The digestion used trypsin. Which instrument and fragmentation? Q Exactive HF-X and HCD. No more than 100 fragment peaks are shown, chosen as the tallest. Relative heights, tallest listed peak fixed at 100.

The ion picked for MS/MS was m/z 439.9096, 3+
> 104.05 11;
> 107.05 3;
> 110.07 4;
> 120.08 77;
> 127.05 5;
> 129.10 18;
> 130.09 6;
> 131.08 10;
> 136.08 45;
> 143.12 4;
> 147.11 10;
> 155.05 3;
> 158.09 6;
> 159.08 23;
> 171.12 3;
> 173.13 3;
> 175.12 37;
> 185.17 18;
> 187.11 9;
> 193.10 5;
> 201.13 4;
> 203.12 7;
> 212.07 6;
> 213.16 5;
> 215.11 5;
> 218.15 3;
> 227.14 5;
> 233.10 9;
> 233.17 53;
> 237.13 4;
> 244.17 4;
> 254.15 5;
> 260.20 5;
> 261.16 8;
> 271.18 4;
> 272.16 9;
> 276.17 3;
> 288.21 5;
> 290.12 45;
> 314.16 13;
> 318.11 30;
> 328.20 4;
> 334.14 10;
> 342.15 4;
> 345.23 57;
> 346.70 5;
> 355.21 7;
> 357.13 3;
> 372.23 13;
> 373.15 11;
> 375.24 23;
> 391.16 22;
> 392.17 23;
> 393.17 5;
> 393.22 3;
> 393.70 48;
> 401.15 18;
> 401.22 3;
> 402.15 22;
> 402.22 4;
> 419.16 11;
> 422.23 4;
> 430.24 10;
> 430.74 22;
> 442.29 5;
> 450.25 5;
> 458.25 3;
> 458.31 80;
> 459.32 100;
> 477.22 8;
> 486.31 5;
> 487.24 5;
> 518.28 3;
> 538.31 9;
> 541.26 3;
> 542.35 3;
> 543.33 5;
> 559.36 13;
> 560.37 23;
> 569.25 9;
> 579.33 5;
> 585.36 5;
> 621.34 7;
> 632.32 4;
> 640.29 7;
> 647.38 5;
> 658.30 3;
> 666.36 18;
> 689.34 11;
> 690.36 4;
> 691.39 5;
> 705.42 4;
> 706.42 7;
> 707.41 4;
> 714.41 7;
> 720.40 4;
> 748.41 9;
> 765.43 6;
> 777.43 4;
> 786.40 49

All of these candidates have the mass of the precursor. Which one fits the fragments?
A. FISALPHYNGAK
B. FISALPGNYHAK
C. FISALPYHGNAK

Answer: B
Ion matches (b and y): 7 for A, 10 for B and 7 for C.

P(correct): 0.99
Fragment assignments:
110.07 → immonium H
120.08 → immonium F
129.10 → y1-H2O
130.09 → y1-NH3
136.08 → immonium Y
147.11 → y1
201.13 → y2-NH3
218.15 → y2
233.17 → a2
254.15 → internal ISA-H2O
261.16 → b2
272.16 → internal ISA
355.21 → y3
393.70 → y7^2
401.22 → b4-H2O
450.25 → y8^2
518.28 → y4
569.25 → internal PGNYH
632.32 → y5
640.29 → internal PGNYHA
689.34 → y6
786.40 → y7